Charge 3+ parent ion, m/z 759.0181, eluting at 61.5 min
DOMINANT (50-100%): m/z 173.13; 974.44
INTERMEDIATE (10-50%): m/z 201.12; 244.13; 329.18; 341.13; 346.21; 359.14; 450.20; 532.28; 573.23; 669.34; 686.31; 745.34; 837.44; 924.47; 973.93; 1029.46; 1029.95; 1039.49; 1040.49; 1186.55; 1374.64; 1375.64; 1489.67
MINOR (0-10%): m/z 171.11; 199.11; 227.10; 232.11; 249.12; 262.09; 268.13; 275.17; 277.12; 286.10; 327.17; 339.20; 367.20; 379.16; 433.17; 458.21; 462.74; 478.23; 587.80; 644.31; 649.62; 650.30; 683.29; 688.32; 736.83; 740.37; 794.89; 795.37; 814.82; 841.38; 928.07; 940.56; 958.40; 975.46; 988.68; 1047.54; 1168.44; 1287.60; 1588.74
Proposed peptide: TVQPTC(cam)VN(deam)STFDSPAHWAQK - secure, 99%
Modifications: carbamidomethylation on C6 and deamidation on N8 | Elemental formula: C99H147N27O33S | Calculated mass: 2274.0375 Da | Species: Homo sapiens | Neutral mass: 2274.032 Da
Identified fragments:
PT-CO internal 171.11
a2 173.13
PT internal 199.11
b2 201.12
TF internal 249.12
TC(cam) internal 262.09
y2 275.17
QPT internal 327.17
b3 329.18
PTC(cam)-H2O internal 341.13
y3 346.21
PTC(cam) internal 359.14
PTC(cam)V internal 458.21
y8²⁺ 462.74
y4 532.28
PTC(cam)VN(deam) internal 573.23
y11²⁺ 644.31
y5 669.34
y13-NH3²⁺ 736.83
y6 740.37
y13²⁺ 745.34
y14²⁺ 794.89
y7 837.44
y8 924.47
y17²⁺ 973.93
y17²⁺+i 974.44
y18-NH3²⁺ 1029.46
y9 1039.49
y9+i 1040.49
y10 1186.55
y11 1287.60
y12 1374.64
y12+i 1375.64
y13 1489.67
y14 1588.74

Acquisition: organism=Homo sapiens. Conditions of this sample: material: cells; treatment: EGF; extract: EGFR immunoprecipitate; method: AP-MS, Q Exactive. For these spectra the fragmentation method was HCD.